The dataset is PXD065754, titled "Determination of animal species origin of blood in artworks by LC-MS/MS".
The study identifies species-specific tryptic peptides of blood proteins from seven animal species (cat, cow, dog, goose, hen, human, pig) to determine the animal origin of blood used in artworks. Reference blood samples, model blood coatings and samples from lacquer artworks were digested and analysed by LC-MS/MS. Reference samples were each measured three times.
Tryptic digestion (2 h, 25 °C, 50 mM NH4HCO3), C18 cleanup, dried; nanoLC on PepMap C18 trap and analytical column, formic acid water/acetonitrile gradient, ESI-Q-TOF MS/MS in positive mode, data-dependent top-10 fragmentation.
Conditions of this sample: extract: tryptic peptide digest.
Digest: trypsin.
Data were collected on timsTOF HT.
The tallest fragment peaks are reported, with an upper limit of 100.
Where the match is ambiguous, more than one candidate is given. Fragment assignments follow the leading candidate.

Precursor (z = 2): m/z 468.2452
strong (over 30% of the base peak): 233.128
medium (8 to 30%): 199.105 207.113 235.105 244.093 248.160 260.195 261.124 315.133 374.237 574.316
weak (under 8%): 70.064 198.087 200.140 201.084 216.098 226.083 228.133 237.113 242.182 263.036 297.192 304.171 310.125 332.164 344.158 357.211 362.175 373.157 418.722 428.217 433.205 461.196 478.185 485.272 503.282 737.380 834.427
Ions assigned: 199.105 (b2) | 574.316 (y5) | 260.195 (y2) | 374.237 (y3) | 503.282 (y4) | 737.380 (y6) | 834.427 (y7) | 461.196 (int(PYAE)) | 433.205 (b4) | 70.064 (immonium P) | 357.211 (y3-NH3) | 344.158 (b3-H2O) | 485.272 (y4-H2O) | 242.182 (y2-H2O)
Peptide matches: {"TPYAENLK": 0.99}
Modifications: none | Mass error: -0.2 ppm | Bonds covered: 6 of 7 | Neutral mass: 934.476 Da | Peptide ends: one end was not made by the enzyme | Order not shown by the fragments: L7-K8